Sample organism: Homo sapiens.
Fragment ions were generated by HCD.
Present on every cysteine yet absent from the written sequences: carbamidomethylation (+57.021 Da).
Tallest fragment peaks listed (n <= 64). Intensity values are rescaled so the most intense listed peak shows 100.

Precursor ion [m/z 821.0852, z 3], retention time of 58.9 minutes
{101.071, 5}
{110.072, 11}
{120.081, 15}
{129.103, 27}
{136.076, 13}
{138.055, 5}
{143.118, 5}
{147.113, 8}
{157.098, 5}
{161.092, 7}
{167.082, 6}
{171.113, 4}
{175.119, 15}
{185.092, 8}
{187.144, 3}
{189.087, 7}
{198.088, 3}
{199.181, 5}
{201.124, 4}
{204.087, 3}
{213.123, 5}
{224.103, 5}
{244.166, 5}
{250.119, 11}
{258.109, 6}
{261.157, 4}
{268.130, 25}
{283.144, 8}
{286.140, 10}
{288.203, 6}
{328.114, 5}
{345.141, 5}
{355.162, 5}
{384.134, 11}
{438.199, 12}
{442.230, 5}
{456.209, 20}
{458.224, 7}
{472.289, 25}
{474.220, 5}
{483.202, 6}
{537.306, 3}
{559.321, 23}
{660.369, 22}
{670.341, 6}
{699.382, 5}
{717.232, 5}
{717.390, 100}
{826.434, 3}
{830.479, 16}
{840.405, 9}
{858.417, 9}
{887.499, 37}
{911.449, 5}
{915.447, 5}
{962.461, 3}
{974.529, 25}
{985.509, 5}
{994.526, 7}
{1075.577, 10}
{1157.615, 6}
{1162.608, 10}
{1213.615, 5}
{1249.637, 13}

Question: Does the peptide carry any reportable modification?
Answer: None to report.

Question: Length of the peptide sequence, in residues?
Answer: Length: 26 residues.

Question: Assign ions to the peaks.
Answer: y1 at 175.119, y2 at 288.203, y4 at 472.289, y5 at 559.321, y6 at 660.369, y7 at 717.390, y8 at 830.479, y9 at 887.499, y10 at 974.529, y11 at 1075.577, y12 at 1162.608, y13 at 1249.637, y21^2+ at 994.526, b2 at 189.087, b3 at 286.140, b5 at 474.220, b9 at 858.417, b10 at 915.447, y7-H2O at 699.382, y21-H2O^2+ at 985.509, b3-H2O at 268.130, b4-H2O at 355.162, b5-H2O at 456.209, b9-H2O at 840.405, a2 at 161.092, internal-LG-CO at 143.118, internal-SP-CO at 157.098, internal-SP-H2O at 167.082, internal-LG at 171.113, internal-SP at 185.092, internal-SL at 201.124, internal-PSSLG at 442.230

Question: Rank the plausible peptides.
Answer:
- TSPSTPSSLGPSLSSTSGIGTSPSLR (very high, 99%)

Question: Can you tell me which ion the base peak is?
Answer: The signal at m/z 717.390 is annotated y7: the last 7 residues (GTSPSLR), charge 1+.

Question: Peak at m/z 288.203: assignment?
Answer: Peak m/z 288.203 -> y2: the last 2 residues (LR), charge 1+.

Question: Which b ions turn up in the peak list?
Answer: b2, b3, b5, b9 and b10.